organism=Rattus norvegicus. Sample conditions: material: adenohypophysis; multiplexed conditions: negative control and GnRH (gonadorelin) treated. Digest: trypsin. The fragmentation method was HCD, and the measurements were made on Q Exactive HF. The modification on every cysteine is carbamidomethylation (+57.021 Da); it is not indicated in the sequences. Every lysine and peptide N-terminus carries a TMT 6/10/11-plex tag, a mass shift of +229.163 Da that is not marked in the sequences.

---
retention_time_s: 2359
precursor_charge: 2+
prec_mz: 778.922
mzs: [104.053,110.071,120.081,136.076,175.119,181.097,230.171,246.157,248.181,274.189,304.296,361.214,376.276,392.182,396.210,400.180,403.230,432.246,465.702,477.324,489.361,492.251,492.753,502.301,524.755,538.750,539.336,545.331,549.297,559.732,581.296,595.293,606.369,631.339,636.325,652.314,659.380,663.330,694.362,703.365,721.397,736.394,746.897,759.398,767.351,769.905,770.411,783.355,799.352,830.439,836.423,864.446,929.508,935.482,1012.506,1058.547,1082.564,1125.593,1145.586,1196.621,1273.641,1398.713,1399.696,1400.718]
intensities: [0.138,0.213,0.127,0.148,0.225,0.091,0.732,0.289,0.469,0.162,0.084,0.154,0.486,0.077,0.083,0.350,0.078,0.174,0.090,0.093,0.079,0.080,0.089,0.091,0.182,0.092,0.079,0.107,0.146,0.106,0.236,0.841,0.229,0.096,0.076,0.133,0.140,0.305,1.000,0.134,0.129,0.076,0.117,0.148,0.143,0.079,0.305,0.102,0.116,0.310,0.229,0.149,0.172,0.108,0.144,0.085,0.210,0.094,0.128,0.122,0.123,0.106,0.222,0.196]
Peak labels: y1 = 376.276, y2 = 539.336, y6 = 1012.506, y7 = 1125.593, y8 = 1196.621, b1 = 361.214, b2 = 432.246, b3 = 545.331, b4 = 659.380, precursor-H2O++ = 769.905, precursor-NH3++ = 770.411, M immonium = 104.053, Y immonium = 136.076, tag ion = 230.171
Ranked matches: {"MALNMNNYK": "99%"}
Molecular formula: C62[13C]8H115N15[15N]2O18S2; Monoisotopic mass: 1555.8257 Da; Matched intensity: 24%; Bonds covered: 6 of 8; Taxon: Rattus norvegicus; Neutral mass: 1555.829 Da; Residues whose order the peaks leave open: M5-N7